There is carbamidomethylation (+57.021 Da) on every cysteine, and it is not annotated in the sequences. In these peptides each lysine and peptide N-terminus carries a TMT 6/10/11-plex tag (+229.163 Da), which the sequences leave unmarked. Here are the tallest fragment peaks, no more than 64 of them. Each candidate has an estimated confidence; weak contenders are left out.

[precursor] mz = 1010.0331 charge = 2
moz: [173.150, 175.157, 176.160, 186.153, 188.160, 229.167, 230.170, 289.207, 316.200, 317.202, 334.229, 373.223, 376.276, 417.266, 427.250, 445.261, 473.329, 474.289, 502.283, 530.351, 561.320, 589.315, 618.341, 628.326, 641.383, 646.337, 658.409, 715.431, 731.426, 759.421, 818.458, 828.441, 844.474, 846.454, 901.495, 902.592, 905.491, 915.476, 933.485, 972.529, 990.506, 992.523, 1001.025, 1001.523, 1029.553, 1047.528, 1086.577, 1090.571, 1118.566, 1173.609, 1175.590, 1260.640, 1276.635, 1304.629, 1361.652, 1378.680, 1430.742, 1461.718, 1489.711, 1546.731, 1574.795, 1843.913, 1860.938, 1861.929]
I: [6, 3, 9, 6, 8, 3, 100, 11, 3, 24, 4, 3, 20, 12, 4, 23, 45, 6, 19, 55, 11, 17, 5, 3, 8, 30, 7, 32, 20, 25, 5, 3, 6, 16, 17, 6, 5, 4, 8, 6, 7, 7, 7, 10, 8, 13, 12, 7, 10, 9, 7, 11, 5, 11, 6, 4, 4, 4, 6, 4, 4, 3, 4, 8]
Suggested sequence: SQGSGLSSGGAGEGQGPK (0.99)
PTMs: only the fixed ones | Formula: C77[13C]8H141N23[15N]2O31 | Precursor mass error: +4.1 ppm | Bonds covered: 17 of 17 | Protein match: Bifunctional glutamate/proline--tRNA ligase (Eprs1, Q8CGC7) | Residues: 992-1009 | Species: Mus musculus | Stretches of unproven order: none
Assignments: 376.28 (y1), 473.33 (y2), 530.35 (y3), 658.41 (y4), 715.43 (y5), 844.47 (y6), 901.50 (y7), 972.53 (y8), 1029.55 (y9), 1086.58 (y10), 1173.61 (y11), 1260.64 (y12), 1430.74 (y14), 1574.80 (y16), 317.20 (b1), 445.26 (b2), 502.28 (b3), 589.32 (b4), 646.34 (b5), 759.42 (b6), 846.45 (b7), 933.49 (b8), 990.51 (b9), 1047.53 (b10), 1118.57 (b11), 1175.59 (b12), 1304.63 (b13), 1361.65 (b14), 1489.71 (b15), 1546.73 (b16), 641.38 (y4-NH3), 427.25 (b2-H2O), 628.33 (b5-H2O), 828.44 (b7-H2O), 915.48 (b8-H2O), 289.21 (a1), 417.27 (a2), 474.29 (a3), 561.32 (a4), 618.34 (a5), 731.43 (a6), 818.46 (a7), 905.49 (a8), 1090.57 (a11), 1276.64 (a13), 1461.72 (a15), 1001.03 (precursor-H2O++), 1001.52 (precursor-NH3++), 230.17 (intact tag)

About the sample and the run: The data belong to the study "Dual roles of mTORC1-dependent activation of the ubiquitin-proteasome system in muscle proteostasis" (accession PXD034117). Sample from Mus musculus. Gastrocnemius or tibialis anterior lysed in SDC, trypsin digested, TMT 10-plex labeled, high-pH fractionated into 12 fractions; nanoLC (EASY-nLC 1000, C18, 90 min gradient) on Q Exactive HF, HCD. Sample conditions: material: skeletal muscle. The peptides come from proteins digested with trypsin. Which instrument? Q Exactive HF.